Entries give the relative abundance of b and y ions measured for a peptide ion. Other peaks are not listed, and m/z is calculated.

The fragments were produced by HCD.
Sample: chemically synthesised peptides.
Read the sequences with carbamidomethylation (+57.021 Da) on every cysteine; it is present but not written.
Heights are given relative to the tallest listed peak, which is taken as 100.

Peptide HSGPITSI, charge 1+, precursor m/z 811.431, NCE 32
- 219.134   9 "y2"
- 225.098   100 "b2"
- 282.120   38 "b3"
- 320.182   39 "y3"
- 492.257   76 "b5"
- 530.318   47 "y5"
- 587.340   40 "y6"
- 593.304   33 "b6"
- 674.372   10 "y7"
- 680.336   29 "b7"

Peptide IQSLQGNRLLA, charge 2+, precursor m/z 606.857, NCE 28
- 203.139   23 "y2"
- 242.150   23 "b2"
- 316.223   2 "y3"
- 329.182   38 "b3"
- 386.227   6 "y7++"
- 442.266   18 "b4"
- 442.769   6 "y8++"
- 449.249   63 "b8++"
- 472.324   6 "y4"
- 486.285   7 "y9++"
- 505.791   42 "b9++"
- 562.333   20 "b10++"
- 570.325   11 "b5"
- 586.367   9 "y5"
- 627.346   2 "b6"
- 643.389   100 "y6"
- 771.447   96 "y7"
- 884.531   39 "y8"
- 897.490   16 "b8"
- 971.563   68 "y9"
- 1010.574   39 "b9"

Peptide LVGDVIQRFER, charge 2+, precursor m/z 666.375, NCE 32
- 175.119   50 "y1"
- 213.160   12 "b2"
- 385.208   12 "b4"
- 474.275   100 "y7++"
- 1157.631   25 "b10"

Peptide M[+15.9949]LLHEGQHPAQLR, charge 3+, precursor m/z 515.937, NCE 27
- 175.119   4 "y1"
- 261.127   18 "b2"
- 288.203   1 "y2"
- 292.679   62 "y5++"
- 361.209   12 "y6++"
- 374.211   18 "b3"
- 413.200   2 "b7++"
- 416.262   5 "y3"
- 453.749   13 "y8++"
- 481.729   41 "b8++"
- 487.299   10 "y4"
- 511.270   9 "b4"
- 518.270   25 "y9++"
- 530.256   1 "b9++"
- 565.774   2 "b10++"
- 584.352   100 "y5"
- 586.800   83 "y10++"
- 629.803   2 "b11++"
- 640.312   5 "b5"
- 643.342   66 "y11++"
- 686.346   2 "b12++"
- 697.334   2 "b6"
- 699.884   7 "y12++"
- 721.410   4 "y6"
- 825.392   23 "b7"
- 906.490   3 "y8"
- 962.451   10 "b8"
- 1035.533   2 "y9"

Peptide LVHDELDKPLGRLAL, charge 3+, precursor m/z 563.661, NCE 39
- 132.102   6 "y1"
- 203.139   2 "y2"
- 213.160   4 "b2"
- 350.219   18 "b3"
- 370.245   27 "y7++"
- 434.292   3 "y8++"
- 465.246   10 "b4"
- 472.324   2 "y4"
- 529.346   51 "y5"
- 594.288   15 "b5"
- 642.430   51 "y6"
- 670.383   3 "y12++"
- 707.372   3 "b6"
- 738.912   8 "y13++"
- 739.482   100 "y7"
- 822.399   4 "b7"
- 867.577   15 "y8"
- 982.604   6 "y9"
- 1095.688   3 "y10"
- 1224.731   4 "y11"
- 1339.758   4 "y12"

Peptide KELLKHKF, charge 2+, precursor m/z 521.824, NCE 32
- 166.086   4 "y1"
- 258.145   10 "b2"
- 294.181   39 "y2"
- 371.229   11 "b3"
- 375.237   4 "b6++"
- 393.255   3 "y6++"
- 431.240   34 "y3"
- 439.285   100 "b7++"
- 457.777   8 "y7++"
- 484.313   11 "b4"
- 559.335   18 "y4"
- 612.408   21 "b5"
- 672.419   19 "y5"
- 749.467   33 "b6"
- 785.503   44 "y6"
- 914.546   47 "y7"

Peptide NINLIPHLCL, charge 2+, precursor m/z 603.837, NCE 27
- 132.102   3 "y1"
- 228.134   44 "b2"
- 292.133   3 "y2"
- 342.177   20 "b3"
- 405.217   4 "y3"
- 455.261   21 "b4"
- 490.273   2 "y8++"
- 542.276   7 "y4"
- 546.815   2 "y9++"
- 568.345   5 "b5"
- 639.328   100 "y5"
- 752.412   32 "y6"
- 865.496   18 "y7"
- 979.539   90 "y8"
- 1075.572   2 "b9"

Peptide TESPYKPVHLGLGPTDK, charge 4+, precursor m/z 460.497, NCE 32
- 147.113   37 "y1"
- 230.624   12 "y4++"
- 231.098   46 "b2"
- 259.134   3 "y5++"
- 262.140   19 "y2"
- 315.676   3 "y6++"
- 318.130   11 "b3"
- 347.178   5 "b9+++"
- 363.187   16 "y3"
- 378.549   4 "y11+++"
- 400.729   5 "y8++"
- 403.880   4 "b11+++"
- 415.182   4 "b4"
- 421.247   3 "y12+++"
- 451.735   8 "b8++"
- 460.240   62 "y4"
- 460.582   4 "b13+++"
- 469.259   40 "y9++"
- 475.601   2 "y13+++"
- 507.952   65 "y14+++"
- 517.262   63 "y5"
- 518.793   6 "y10++"
- 520.264   9 "b9++"
- 536.963   51 "y15+++"
- 567.319   57 "y11++"
- 576.806   2 "b10++"
- 578.246   2 "b5"
- 579.977   9 "y16+++"
- 605.317   8 "b11++"
- 630.346   22 "y6"
- 631.367   31 "y12++"
- 661.859   1 "b12++"
- 687.367   100 "y7"
- 690.370   8 "b13++"
- 712.898   16 "y13++"
- 761.425   14 "y14++"
- 800.451   41 "y8"
- 902.462   4 "b8"
- 937.510   10 "y9"
- 1036.579   3 "y10"
- 1133.631   11 "y11"
- 1209.626   2 "b11"

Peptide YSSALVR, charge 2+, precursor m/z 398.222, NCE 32
- 175.119   31 "y1"
- 251.103   9 "b2"
- 274.187   11 "y2"
- 387.271   21 "y3"
- 458.309   22 "y4"
- 545.341   94 "y5"
- 632.373   100 "y6"